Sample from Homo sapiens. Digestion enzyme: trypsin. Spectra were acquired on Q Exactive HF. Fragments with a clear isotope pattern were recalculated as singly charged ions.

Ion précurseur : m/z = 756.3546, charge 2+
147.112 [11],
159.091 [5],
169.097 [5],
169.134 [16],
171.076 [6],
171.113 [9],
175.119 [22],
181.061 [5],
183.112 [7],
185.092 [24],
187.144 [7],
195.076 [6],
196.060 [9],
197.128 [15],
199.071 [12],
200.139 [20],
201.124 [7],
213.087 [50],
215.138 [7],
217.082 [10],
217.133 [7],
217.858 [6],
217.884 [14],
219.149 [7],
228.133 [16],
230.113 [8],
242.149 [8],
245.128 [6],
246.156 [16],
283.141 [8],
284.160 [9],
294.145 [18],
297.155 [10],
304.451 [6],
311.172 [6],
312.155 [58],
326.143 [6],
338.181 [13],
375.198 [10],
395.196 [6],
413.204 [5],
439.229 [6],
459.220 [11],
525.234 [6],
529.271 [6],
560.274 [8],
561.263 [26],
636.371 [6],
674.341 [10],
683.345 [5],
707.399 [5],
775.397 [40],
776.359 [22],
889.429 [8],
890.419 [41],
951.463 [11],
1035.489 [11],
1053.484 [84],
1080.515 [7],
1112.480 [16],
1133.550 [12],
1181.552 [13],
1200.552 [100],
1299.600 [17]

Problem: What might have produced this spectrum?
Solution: DPVFYDTLGEEAR
Match confidence: 0.99
Runners-up: none in contention

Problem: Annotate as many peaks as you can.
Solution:
- int(PV-CO), 169.134
- int(LG), 171.113
- y1, 175.119
- a2, 185.092
- int(TL-CO), 187.144
- b2-H2O, 195.076
- int(PV), 197.128
- int(DT-H2O), 199.071
- b2, 213.087
- int(TL), 215.138
- int(DT), 217.082
- y2, 246.156
- a3, 284.160
- b3-H2O, 294.145
- b3, 312.155
- y3, 375.198
- b4, 459.220
- int(VFYD), 525.234
- y5, 561.263
- y6, 674.341
- y7, 775.397
- y8, 890.419
- y9, 1053.484
- y10, 1200.552

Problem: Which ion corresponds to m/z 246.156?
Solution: mz=246.156; ion=y2; description=the last 2 residues (AR), charge 1+

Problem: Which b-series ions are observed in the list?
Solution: b2, b3 and b4.

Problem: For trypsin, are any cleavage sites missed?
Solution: Count: 0.

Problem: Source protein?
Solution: MAX gene-associated protein (MGA, Q8IWI9), residues 1107 to 1119.